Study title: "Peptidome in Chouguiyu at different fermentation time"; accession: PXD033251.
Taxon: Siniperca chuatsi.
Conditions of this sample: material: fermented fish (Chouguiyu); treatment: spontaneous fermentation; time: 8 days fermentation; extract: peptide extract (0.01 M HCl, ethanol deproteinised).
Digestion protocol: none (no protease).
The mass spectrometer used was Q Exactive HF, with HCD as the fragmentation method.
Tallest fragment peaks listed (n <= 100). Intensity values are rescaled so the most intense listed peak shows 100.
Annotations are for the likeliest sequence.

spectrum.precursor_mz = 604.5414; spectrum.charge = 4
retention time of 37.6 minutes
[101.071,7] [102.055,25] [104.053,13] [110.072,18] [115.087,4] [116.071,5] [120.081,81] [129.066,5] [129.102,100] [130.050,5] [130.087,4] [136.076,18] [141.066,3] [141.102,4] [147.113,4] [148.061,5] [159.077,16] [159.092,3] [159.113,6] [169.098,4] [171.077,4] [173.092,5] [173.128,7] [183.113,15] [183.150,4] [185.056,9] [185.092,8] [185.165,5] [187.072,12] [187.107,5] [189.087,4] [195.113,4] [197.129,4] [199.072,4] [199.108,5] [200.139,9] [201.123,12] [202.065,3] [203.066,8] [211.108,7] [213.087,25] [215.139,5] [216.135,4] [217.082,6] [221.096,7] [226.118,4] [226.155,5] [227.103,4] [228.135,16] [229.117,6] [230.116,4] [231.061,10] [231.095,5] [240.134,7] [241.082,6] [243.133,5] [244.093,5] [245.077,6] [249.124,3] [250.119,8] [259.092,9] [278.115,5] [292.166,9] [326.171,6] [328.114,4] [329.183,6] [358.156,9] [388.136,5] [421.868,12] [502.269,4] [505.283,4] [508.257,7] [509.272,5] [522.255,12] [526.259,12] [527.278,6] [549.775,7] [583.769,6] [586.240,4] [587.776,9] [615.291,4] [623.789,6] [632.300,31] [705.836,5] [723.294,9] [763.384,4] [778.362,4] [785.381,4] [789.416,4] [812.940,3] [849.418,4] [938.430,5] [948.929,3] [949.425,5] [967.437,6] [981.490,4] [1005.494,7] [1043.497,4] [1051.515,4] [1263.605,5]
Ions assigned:
ion	m/z
y2	221.096
y3	358.156
y5	586.240
y6	723.294
y8	938.430
y9	1051.515
y9 2+	526.259
y10 2+	583.769
y11	1263.605
y11 2+	632.300
y11 3+	421.868
y12 2+	705.836
y16 2+	948.929
b2	228.135
b8	1005.494
y11-NH3 2+	623.789
b2-NH3	211.108
b4-NH3	502.269
a2	200.139
PDL internal	326.171
EEE internal	388.136
imm. E	102.055
imm. M	104.053
imm. H	110.072
imm. F	120.081
imm. Y	136.076
y16 2+ 13C	949.425
Ranking:
* LNYKVEEEFPDLSKHNNHMA (99%)
Modified residues: none
Calculated mass: 2414.1325 Da
Share of listed intensity explained: 38%
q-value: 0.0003
Source protein: creatine kinase (C7ASM1)
Neutral mass: 2414.136 Da
Order not fixed by the main ion series: L1-N2, Y3-K4, V5-E8, S13-K14, M19-A20